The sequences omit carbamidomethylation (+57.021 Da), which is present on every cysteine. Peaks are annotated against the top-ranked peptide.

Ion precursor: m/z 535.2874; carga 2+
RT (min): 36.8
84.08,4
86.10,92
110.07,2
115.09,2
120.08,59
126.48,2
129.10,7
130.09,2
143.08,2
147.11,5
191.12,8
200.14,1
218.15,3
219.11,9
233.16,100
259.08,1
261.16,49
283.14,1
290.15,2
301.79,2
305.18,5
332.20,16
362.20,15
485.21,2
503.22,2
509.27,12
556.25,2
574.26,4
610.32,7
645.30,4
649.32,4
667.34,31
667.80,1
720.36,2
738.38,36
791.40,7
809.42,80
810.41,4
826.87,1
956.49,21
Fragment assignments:
  84.08 imm K-NH3
  86.10 imm L/I
  115.09 internal-AA-CO
  120.08 imm F
  129.10 y1-H2O
  130.09 y1-NH3
  143.08 internal-AA
  147.11 y1
  191.12 internal-FA-CO
  200.14 y2-H2O
  218.15 y2
  219.11 internal-FA
  233.16 a2
  261.16 b2
  290.15 internal-FAA
  305.18 y3
  332.20 b3
  362.20 y4
  509.27 y5
  610.32 y6
  649.32 y7-H2O
  667.34 y7
  720.36 y8-H2O
  738.38 y8
  791.40 y9-H2O
  809.42 y9
  956.49 y10
Likeliest peptide: IFAAGTFGSAK
Chance of being right: 99%
Other contenders: -
Modified residues: none
Explained intensity: 95%
Protein match: Glucose-methanol-choline oxidoreductase N-terminal domain-containing protein (SMACR_06953, A0A8S8ZIQ8)
Protein positions: 519-529
Protein's organism: Sordaria macrospora
Precursor neutral mass: 1068.560 Da
Peptide ends: one end was not made by the enzyme

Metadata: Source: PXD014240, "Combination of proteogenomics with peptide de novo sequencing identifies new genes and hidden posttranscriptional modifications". Taxon: Sordaria macrospora. Experimental condition: strain: R19027 (wild type); genotype: wild type; genome: PRJNA391581; material: mycelium; time: 7 days; medium: BMM liquid medium; method: trypsin digestion, pH 8. For digestion, trypsin was used.